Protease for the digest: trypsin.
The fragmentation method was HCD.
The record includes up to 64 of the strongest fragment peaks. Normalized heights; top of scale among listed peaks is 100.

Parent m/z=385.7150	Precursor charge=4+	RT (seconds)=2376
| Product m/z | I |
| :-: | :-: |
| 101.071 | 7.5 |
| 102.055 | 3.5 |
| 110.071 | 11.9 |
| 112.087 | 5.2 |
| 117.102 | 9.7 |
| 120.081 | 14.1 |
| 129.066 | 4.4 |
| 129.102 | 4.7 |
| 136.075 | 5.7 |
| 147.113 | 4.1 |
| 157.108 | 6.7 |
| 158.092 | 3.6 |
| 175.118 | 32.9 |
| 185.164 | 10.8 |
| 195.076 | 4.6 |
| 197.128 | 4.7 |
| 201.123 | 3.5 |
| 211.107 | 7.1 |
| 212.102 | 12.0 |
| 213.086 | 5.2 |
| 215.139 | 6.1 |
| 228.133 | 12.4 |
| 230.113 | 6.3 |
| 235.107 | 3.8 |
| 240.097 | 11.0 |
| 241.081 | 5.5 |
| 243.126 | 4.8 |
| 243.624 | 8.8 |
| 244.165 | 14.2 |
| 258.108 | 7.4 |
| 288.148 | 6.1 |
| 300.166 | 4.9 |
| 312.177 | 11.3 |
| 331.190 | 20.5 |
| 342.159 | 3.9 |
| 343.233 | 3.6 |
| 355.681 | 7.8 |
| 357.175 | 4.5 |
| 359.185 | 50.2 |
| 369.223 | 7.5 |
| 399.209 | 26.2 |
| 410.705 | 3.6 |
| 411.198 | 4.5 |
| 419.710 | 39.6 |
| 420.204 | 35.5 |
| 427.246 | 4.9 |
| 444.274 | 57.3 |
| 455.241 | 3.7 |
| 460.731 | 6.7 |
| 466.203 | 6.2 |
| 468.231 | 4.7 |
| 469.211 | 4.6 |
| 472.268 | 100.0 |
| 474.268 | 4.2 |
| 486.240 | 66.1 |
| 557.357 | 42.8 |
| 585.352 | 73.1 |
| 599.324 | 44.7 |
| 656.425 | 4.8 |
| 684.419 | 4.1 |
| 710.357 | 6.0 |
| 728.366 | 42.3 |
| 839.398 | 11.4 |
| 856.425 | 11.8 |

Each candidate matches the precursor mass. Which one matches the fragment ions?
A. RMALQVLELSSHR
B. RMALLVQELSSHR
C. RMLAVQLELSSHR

Option B, RMALLVQELSSHR. b and y ions matched to peaks: 11 for A, 14 for B and 11 for C.

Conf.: 99%
Fragment ions: 101.071 -> Q immonium; 102.055 -> E immonium; 110.071 -> H immonium; 112.087 -> R-NH3 immonium; 157.108 -> y1-H2O+; 158.092 -> y1-NH3+; 175.118 -> y1+; 201.123 -> internal LS; 228.133 -> internal VQ; 230.113 -> internal QE-CO; 240.097 -> internal QE-H2O; 243.624 -> y4++; 258.108 -> internal QE; 288.148 -> b2+; 300.166 -> y5++; 312.177 -> y2+; 331.190 -> a3+; 342.159 -> b3-NH3+; 355.681 -> y6-H2O++; 357.175 -> internal VQE; 359.185 -> b3+; 399.209 -> y3+; 419.710 -> y7-H2O++; 420.204 -> y7-NH3++; 444.274 -> a4+; 455.241 -> b4-NH3+; 468.231 -> y4-H2O+; 469.211 -> y4-NH3+; 472.268 -> b4+; 486.240 -> y4+; 557.357 -> a5+; 585.352 -> b5+; 599.324 -> y5+; 656.425 -> a6+; 684.419 -> b6+; 710.357 -> y6-H2O+; 728.366 -> y6+; 839.398 -> y7-NH3+; 856.425 -> y7+